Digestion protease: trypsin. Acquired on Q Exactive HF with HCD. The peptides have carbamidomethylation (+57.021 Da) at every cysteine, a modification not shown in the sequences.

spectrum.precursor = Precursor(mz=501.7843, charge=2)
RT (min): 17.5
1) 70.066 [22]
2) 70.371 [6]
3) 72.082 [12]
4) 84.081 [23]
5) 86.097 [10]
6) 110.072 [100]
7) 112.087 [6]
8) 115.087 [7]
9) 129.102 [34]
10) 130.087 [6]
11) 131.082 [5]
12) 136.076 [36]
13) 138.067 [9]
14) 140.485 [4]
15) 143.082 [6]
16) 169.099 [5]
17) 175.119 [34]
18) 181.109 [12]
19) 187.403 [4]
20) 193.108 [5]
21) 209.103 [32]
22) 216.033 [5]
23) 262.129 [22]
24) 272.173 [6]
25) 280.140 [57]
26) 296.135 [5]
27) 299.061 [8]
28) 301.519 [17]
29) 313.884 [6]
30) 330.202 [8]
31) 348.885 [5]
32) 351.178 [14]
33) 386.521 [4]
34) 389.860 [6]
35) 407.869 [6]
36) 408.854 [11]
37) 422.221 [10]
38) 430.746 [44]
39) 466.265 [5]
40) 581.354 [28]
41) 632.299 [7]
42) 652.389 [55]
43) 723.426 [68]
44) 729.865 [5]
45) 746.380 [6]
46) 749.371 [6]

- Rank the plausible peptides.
  1. AAHAAGVLHR (prob. 0.99)

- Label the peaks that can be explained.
  175.119 y1, 581.354 y5, 652.389 y6, 723.426 y7, 430.746 y8++, 466.265 y9++, 143.082 b2, 280.140 b3, 351.178 b4, 262.129 b3-H2O, 115.087 a2, 181.109 int AH-CO, 209.103 int AH, 72.082 immonium V, 86.097 immonium L/I, 110.072 immonium H, 112.087 immonium R-NH3

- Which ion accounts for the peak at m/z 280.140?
  m/z 280.140 is b3: the first 3 residues (AAH), charge 1+.

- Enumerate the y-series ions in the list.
  y1, y5, y6, y7, y8 and y9.